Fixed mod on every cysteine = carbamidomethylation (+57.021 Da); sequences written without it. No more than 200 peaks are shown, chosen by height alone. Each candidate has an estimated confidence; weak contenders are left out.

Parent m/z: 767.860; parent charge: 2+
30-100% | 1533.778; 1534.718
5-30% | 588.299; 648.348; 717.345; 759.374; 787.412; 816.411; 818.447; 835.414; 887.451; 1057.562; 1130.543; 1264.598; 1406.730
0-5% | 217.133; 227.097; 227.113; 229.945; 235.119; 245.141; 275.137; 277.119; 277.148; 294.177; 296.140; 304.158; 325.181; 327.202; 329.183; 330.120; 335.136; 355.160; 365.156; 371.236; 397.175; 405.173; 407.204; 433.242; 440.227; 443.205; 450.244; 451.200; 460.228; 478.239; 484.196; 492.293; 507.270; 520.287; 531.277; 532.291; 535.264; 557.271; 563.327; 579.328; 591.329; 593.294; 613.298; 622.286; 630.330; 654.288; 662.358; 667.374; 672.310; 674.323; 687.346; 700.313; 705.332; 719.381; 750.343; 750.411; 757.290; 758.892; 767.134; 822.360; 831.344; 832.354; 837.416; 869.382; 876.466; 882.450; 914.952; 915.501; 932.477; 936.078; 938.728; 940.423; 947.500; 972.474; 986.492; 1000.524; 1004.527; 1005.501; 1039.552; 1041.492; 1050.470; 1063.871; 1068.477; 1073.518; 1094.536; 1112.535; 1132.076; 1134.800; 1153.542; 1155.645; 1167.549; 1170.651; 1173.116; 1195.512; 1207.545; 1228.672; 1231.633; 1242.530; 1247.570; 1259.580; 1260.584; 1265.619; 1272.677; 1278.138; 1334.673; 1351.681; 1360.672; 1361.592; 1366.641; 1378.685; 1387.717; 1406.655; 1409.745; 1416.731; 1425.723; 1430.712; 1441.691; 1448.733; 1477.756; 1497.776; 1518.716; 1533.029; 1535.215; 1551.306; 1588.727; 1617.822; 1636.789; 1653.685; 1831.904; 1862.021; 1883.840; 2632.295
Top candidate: GAFEGTHMGPFVER
How sure: high
Modifications: none; Elemental formula: C68H99N19O20S; Theoretical neutral mass: 1533.7034 Da; Explained intensity: 19%; Backbone bonds with an ion: 8 of 13; Protein's organism: Homo sapiens; Precursor neutral mass: 1533.705 Da; Cleavage: one end was not made by the enzyme; Order not fixed by the main ion series: G1-A2, G9-V12, E13-R14
Fragment annotation:
304.158: y2
405.173: b4
532.291: y4-H2O
630.330: y5-NH3
672.310: a7
687.346: y6-NH3
700.313: b7
831.344: b8
835.414: y7
972.474: y8
1073.518: y9
1112.535: y10-H2O
1130.543: y10
1259.580: y11
1406.655: y12
1534.718: precursor

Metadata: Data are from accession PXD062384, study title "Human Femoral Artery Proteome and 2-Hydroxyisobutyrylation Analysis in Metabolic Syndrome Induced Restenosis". Taxonomy: Homo sapiens. Protease: trypsin. Mass spectrometer used: timsTOF Pro. The software merged each recognised isotope cluster into one peak at charge 1.